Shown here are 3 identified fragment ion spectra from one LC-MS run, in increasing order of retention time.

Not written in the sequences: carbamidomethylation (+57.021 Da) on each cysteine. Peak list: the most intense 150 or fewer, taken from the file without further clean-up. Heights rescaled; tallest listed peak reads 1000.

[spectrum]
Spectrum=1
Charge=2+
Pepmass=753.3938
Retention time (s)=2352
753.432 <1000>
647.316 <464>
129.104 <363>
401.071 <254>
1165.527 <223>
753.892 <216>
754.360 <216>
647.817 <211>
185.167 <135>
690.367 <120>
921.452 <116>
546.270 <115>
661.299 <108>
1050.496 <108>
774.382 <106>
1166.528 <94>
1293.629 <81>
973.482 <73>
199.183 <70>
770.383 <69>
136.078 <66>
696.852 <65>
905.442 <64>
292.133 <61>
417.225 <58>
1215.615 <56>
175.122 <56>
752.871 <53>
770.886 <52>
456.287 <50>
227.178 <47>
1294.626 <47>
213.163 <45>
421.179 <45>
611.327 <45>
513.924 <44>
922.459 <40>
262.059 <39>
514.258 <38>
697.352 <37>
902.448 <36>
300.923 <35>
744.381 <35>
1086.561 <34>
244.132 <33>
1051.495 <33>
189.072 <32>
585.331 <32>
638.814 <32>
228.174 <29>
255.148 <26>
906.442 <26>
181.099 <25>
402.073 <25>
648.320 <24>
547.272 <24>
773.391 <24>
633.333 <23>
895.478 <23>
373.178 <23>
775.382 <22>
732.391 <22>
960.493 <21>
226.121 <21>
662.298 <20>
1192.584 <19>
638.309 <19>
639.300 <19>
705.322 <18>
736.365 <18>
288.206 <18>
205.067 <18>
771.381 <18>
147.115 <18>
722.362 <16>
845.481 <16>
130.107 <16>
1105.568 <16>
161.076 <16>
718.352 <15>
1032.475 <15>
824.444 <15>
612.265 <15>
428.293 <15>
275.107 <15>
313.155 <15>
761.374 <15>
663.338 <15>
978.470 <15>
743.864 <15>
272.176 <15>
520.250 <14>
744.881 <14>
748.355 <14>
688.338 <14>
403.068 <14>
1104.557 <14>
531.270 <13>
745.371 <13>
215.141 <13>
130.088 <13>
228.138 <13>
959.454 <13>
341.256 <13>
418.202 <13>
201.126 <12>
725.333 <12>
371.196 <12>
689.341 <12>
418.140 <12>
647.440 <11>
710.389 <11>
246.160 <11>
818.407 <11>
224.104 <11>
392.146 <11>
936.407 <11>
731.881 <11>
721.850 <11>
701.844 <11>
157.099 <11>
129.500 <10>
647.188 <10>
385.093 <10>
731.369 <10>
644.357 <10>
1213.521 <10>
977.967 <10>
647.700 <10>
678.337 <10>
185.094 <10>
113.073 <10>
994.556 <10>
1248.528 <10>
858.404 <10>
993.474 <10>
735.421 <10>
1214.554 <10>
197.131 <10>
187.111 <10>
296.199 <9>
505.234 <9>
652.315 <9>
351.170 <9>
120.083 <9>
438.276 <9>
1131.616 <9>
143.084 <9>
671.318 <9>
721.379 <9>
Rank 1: LVKDEFLDEGNAR - firm
Intensity explained: 38%; Cleavages seen: 11 of 12
Annotated peaks: y1 (175.122) | y2 (246.160) | y4 (417.225) | y5 (546.270) | y6 (661.299) | y7 (774.382) | y8 (921.452) | y9 (1050.496) | y10 (1165.527) | y11 (1293.629) | y11^2+ (647.316) | y12^2+ (696.852) | b2 (213.163) | b3 (341.256) | b4 (456.287) | b5 (585.331) | b6 (732.391) | b7 (845.481) | y9-H2O (1032.475) | y11-H2O^2+ (638.309) | y12-NH3^2+ (688.338) | b4-H2O (438.276) | a2 (185.167) | a4 (428.293) | p-H2O^2+ (744.381) | VK internal (228.174) | KD internal (244.132) | KDE internal (373.178) | DEFL internal (505.234) | KDEF internal (520.250) | imm(F) (120.083) | y5 iso1 (547.272) | y11^2+ iso1 (647.817) | y11^2+ iso2 (648.320) | y6 iso1 (662.298) | y12^2+ iso1 (697.352) | p-H2O^2+ iso1 (744.881) | y7 iso1 (775.382) | y8 iso1 (922.459) | y9 iso1 (1051.495) | y10 iso1 (1166.528) | y11 iso1 (1294.626)

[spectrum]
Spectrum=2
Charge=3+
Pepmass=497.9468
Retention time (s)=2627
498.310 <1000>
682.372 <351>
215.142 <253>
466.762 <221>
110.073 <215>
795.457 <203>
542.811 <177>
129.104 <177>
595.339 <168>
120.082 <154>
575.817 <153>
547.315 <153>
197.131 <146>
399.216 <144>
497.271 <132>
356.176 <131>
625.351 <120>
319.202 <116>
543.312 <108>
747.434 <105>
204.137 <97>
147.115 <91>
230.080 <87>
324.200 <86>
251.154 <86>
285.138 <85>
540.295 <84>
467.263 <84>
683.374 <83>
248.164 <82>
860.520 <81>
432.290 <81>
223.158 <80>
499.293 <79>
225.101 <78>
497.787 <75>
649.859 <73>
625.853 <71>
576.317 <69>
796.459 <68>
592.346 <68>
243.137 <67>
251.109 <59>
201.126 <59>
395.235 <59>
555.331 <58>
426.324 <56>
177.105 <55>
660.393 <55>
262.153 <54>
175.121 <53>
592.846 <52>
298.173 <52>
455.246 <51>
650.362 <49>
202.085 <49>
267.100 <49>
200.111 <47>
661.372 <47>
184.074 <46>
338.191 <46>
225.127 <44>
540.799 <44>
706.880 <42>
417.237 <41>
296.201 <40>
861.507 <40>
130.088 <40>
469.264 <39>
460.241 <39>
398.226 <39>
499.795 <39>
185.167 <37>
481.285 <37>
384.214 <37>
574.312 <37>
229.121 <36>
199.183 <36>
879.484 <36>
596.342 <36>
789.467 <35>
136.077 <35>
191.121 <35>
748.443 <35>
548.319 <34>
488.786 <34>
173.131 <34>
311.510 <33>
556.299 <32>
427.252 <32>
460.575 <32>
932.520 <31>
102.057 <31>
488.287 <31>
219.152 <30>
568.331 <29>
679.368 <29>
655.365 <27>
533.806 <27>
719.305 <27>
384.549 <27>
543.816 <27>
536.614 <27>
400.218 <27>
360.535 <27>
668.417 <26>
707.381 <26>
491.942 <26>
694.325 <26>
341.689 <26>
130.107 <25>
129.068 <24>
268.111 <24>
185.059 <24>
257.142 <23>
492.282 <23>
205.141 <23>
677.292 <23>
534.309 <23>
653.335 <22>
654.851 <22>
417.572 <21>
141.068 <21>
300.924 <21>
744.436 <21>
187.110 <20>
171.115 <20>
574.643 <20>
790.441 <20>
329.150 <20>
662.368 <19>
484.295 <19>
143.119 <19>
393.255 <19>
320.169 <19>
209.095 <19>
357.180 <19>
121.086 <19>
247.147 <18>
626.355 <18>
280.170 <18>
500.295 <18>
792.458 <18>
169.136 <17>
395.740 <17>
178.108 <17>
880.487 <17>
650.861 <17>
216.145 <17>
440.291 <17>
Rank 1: ELVAFHISPVHSR - firm
Intensity explained: 48%; Cleavages seen: 10 of 12
Annotated peaks: y1 (175.121) | y2 (262.153) | y3 (399.216) | y3^2+ (200.111) | y5 (595.339) | y5^2+ (298.173) | y6 (682.372) | y6^2+ (341.689) | y7 (795.457) | y8 (932.520) | y8^2+ (466.762) | y9^2+ (540.295) | y10^2+ (575.817) | y10^3+ (384.214) | y11^2+ (625.351) | y11^3+ (417.237) | b2 (243.137) | b10^2+ (547.315) | b2-H2O (225.127) | b3-H2O (324.200) | b4-H2O (395.235) | b6-H2O (679.368) | b7-H2O (792.458) | b8-H2O (879.484) | a1 (102.057) | a2 (215.142) | p-H2O^3+ (491.942) | VA-CO internal (143.119) | PV-CO internal (169.136) | VA internal (171.115) | IS-CO internal (173.131) | PV internal (197.131) | IS internal (201.126) | HI-CO internal (223.158) | HS internal (225.101) | HI internal (251.154) | FH-CO internal (257.142) | FH internal (285.138) | AFH internal (356.176) | FHI internal (398.226) | VAFH internal (455.246) | AFHI internal (469.264) | imm(H) (110.073) | imm(F) (120.082) | imm(F) iso1 (121.086) | a2 iso1 (216.145) | AFH internal iso1 (357.180) | y10^3+ iso1 (384.549) | y3 iso1 (400.218) | y11^3+ iso1 (417.572) | y8^2+ iso1 (467.263) | p-H2O^3+ iso1 (492.282) | y9^2+ iso1 (540.799) | y10^2+ iso1 (576.317) | y5 iso1 (596.342) | y11^2+ iso1 (625.853) | y11^2+ iso2 (626.355) | y6 iso1 (683.374) | y7 iso1 (796.459) | b8-H2O iso1 (880.487)

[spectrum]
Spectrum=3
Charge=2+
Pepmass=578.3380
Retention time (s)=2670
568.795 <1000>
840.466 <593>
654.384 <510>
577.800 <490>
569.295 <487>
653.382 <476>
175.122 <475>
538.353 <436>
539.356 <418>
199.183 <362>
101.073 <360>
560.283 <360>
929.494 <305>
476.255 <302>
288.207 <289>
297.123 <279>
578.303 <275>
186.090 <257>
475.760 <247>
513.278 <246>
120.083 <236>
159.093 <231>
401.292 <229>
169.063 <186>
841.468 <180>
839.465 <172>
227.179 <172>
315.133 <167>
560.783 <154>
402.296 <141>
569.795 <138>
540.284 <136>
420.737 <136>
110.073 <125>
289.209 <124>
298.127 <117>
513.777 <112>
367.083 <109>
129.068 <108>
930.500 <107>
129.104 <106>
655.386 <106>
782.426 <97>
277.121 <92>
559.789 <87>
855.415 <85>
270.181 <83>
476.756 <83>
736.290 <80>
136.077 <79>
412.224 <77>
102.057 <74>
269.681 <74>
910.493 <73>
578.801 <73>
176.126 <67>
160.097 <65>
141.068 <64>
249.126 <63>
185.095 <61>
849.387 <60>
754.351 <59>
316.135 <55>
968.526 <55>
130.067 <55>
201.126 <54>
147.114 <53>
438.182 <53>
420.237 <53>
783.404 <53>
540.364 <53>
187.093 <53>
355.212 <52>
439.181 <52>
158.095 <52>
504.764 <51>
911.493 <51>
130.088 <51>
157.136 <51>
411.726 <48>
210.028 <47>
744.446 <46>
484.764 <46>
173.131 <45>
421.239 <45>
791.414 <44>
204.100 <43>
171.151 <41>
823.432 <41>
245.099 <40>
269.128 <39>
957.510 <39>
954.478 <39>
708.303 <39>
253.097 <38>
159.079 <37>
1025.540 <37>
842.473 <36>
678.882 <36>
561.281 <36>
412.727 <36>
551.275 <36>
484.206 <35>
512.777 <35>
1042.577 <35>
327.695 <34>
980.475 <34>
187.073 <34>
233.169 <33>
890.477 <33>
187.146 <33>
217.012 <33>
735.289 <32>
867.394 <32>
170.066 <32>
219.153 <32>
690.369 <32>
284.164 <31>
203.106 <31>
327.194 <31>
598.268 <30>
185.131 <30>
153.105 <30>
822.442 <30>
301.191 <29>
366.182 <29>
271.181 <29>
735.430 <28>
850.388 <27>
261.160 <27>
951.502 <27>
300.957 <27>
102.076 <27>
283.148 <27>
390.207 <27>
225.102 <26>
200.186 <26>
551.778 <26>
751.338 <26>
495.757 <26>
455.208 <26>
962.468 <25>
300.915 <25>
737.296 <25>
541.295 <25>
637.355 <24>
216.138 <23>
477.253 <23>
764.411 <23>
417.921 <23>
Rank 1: IIFELGGAHAK - firm
Intensity explained: 19%; Cleavages seen: 6 of 10
Annotated peaks: y1 (147.114) | y3 (355.212) | y7 (653.382) | y7^2+ (327.194) | y8 (782.426) | y9 (929.494) | y10 (1042.577) | b2 (227.179) | y1-H2O (129.104) | y1-NH3 (130.088) | y2-NH3 (201.126) | y8-H2O (764.411) | y10-NH3^2+ (513.278) | a2 (199.183) | GGA internal (186.090) | IFE internal (390.207) | imm(E) (102.057) | imm(H) (110.073) | imm(F) (120.083) | GGA internal iso1 (187.093) | a2 iso1 (200.186) | y10-NH3^2+ iso1 (513.777) | y9 iso1 (930.500)
Probable second peptide in the scan: EGQWDHLLR, charge 2, m/z 577.30; its peaks: y1 (175.122) | b2 (187.073) | y2 (288.207) | b3 (315.133) | y3 (401.292) | y4 (538.353) | y6 (839.465)

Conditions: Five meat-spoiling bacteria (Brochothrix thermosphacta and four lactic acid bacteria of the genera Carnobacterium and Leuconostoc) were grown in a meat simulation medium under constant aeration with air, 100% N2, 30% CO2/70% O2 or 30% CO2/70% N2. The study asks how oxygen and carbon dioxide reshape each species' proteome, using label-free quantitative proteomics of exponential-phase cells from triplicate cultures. Sample conditions: material: bacterial cells; medium: meat simulation medium; time: exponential growth phase. Proteolytic enzyme: trypsin. Acquired on Q Exactive HF-X with HCD.